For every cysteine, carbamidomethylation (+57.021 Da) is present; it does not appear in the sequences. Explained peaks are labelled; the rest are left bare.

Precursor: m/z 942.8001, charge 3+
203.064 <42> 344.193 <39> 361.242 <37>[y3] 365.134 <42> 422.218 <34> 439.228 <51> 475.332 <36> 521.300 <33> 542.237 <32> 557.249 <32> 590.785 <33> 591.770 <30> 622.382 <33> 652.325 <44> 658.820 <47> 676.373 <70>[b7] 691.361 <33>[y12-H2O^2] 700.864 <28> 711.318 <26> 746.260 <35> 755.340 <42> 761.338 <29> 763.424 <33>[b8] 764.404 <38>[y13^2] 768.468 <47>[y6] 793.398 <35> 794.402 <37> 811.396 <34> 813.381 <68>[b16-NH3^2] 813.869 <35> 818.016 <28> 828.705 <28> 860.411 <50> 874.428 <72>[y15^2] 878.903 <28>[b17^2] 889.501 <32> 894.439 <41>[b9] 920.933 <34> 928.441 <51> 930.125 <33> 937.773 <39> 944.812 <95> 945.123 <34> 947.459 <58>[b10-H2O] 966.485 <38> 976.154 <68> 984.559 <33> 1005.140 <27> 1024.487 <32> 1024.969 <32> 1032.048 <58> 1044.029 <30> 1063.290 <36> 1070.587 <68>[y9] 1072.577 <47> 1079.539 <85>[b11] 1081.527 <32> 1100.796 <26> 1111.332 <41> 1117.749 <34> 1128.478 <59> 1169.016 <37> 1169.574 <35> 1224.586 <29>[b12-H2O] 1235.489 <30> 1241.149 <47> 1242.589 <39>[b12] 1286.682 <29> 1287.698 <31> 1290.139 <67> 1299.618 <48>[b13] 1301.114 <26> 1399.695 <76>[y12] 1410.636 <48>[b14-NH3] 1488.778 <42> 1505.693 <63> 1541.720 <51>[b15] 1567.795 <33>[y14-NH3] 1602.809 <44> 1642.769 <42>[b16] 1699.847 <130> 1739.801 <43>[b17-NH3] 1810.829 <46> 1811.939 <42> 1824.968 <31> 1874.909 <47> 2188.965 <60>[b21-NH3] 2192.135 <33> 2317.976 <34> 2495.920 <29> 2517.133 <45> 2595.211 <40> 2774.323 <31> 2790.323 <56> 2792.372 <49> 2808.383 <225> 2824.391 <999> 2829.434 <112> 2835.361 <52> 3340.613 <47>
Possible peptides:
1) HTGPGLLSMANYGQNTNSSQFFITLK (prob. 0.90)
Precursor mass error: -0.8 ppm
Backbone bonds with an ion: 12 of 25
Source protein: E3 SUMO-protein ligase RanBP2 (Ranbp2, Q9ERU9)
Species: Mus musculus
Order taken from the database: H1-L7, A10-N11, S18-Q20, F21-I23, T24-K26

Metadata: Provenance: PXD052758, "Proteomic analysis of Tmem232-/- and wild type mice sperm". Sample: Mus musculus. The protease used was trypsin. Instrument = timsTOF Pro. Multiply charged fragments may be listed at their singly charged m/z, since the data were charge-deconvoluted.